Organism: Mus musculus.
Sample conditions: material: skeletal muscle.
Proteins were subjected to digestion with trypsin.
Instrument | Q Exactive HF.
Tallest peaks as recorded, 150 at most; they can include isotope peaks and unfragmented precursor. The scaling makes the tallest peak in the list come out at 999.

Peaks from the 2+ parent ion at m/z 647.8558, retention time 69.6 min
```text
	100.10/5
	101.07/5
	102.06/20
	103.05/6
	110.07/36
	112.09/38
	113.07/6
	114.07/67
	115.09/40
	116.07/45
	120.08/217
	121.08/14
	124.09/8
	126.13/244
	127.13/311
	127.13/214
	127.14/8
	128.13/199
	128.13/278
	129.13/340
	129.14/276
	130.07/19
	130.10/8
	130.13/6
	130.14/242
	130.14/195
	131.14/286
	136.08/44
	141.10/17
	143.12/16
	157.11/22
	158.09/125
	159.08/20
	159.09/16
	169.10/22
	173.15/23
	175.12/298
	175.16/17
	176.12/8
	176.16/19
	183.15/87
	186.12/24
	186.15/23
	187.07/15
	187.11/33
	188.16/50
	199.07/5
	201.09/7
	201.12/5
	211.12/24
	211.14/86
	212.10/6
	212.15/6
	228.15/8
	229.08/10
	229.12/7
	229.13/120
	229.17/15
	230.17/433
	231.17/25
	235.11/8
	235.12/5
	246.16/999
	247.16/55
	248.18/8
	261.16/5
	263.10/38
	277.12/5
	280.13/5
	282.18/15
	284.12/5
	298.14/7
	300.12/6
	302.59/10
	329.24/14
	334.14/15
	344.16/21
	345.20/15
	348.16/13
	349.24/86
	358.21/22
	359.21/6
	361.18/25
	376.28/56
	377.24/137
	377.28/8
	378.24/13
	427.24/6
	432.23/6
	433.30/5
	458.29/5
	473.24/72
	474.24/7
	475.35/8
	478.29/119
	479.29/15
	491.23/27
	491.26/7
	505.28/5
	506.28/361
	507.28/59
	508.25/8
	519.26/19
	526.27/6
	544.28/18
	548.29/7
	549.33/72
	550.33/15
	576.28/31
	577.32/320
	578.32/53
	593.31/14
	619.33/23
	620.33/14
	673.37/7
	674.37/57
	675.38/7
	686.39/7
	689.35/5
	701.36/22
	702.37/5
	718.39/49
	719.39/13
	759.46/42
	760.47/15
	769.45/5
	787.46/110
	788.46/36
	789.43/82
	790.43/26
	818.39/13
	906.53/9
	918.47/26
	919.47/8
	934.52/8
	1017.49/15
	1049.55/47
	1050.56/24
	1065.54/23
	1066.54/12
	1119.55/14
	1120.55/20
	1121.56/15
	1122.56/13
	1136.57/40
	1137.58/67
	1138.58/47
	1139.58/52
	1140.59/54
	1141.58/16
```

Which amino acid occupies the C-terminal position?
The residue is arginine (R).

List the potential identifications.
(+229.16)-FEAPLFN(+0.98)AR (0.99)

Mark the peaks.
102.06: imm(E), 112.09: imm(R-NH3), 120.08: imm(F), 121.08: imm(F) iso1, 126.13: reporter, 127.13: reporter, 127.13: reporter, 127.14: reporter, 128.13: reporter, 128.13: reporter, 129.13: reporter, 129.14: reporter, 130.13: reporter, 130.14: reporter, 130.14: reporter, 131.14: reporter, 141.10: int AP-CO, 157.11: y1-H2O+, 158.09: y1-NH3+, 159.08: int N(+0.98)A-CO, 169.10: int AP, 175.12: y1+, 176.12: y1+ iso1, 183.15: int PL-CO, 187.07: int N(+0.98)A, 201.09: int EA, 211.14: int PL, 212.15: int PL iso1, 228.15: y2-H2O+, 229.13: y2-NH3+, 230.17: tag ion, 231.17: tag ion iso1, 235.11: int FN(+0.98)-CO, 246.16: y2+, 247.16: y2+ iso1, 261.16: int LF, 263.10: int FN(+0.98), 280.13: int EAP-H2O, 282.18: int APL, 298.14: int EAP, 334.14: int FN(+0.98)A, 344.16: y3-NH3+, 349.24: a1+, 358.21: int PLF, 359.21: int PLF iso1, 361.18: y3+, 377.24: b1+, 378.24: b1+ iso1, 473.24: int PLFN(+0.98), 474.24: int PLFN(+0.98) iso1, 478.29: a2+, 479.29: a2+ iso1, 491.23: y4-NH3+, 506.28: b2+, 507.28: b2+ iso1, 508.25: y4+, 544.28: int PLFN(+0.98)A, 549.33: a3+, 550.33: a3+ iso1, 577.32: b3+, 578.32: b3+ iso1, 674.37: b4+, 675.38: b4+ iso1, 701.36: y6-NH3+, 702.37: y6-NH3+ iso1, 718.39: y6+, 719.39: y6+ iso1, 759.46: a5+, 760.47: a5+ iso1, 769.45: b5-H2O+, 787.46: b5+, 788.46: b5+ iso1, 789.43: y7+, 790.43: y7+ iso1, 906.53: a6+, 918.47: y8+, 919.47: y8+ iso1, 934.52: b6+, 1049.55: b7+, 1050.56: b7+ iso1

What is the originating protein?
NADH-ubiquinone oxidoreductase 75 kDa subunit, mitochondrial (Ndufs1, Q91VD9), residues 409 to 417.